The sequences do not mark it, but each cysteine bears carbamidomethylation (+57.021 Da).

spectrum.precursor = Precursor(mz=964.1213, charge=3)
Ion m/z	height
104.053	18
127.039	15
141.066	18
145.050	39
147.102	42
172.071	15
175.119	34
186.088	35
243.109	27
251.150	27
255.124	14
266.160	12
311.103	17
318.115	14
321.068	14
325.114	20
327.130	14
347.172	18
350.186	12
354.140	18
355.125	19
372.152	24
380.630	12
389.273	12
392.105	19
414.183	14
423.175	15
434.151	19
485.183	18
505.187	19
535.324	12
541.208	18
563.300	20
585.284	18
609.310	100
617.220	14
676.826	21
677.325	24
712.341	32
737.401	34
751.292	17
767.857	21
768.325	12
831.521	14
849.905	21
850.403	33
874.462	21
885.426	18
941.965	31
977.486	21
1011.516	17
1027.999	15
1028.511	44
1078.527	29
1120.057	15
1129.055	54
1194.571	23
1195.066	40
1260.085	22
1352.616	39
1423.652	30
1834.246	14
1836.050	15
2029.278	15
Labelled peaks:
175.119 → y1 +R
609.310 → y5
737.401 → y6 +K
874.462 → y7 +H
1011.516 → y8 +H
676.826 → y11^2 +PDE
712.341 → y12^2 +A
849.905 → y14^2 +FQ
885.426 → y15^2 +A
941.965 → y16^2 +L
977.486 → y17^2 +A
1027.999 → y18^2 +T
1078.527 → y19^2 +T
1129.055 → y20^2 +T
1194.571 → y21^2 +M
1260.085 → y22^2 +M
186.088 → b2 +AN
243.109 → b3 +G
372.152 → b4 +E
767.857 → y13-NH3^2
1120.057 → y20-H2O^2
354.140 → b4-H2O
355.125 → b4-NH3
485.183 → b5-H2O
172.071 → int NG
266.160 → int HK
347.172 → int AFQ
104.053 → immonium M
677.325 → y11^2+i
850.403 → y14^2+i
1195.066 → y21^2+i
Plausible peptides:
  ANGEMMTTTALAFQAPDEHHKPEHAR - 0.99
Mods: none; Formula: C122H188N38O40S2; Calculated mass: 2889.3286 Da; Cleavages seen: 18 of 25; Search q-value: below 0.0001; Protein's organism: Chlamydomonas reinhardtii; Residues the ladder does not order: A1-N2, F13-Q14, P16-E18, P22-A25

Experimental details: The analysed material came from Chlamydomonas reinhardtii. Protease: trypsin. Mass spectrometer: Q Exactive HF. Fragmentation method: HCD.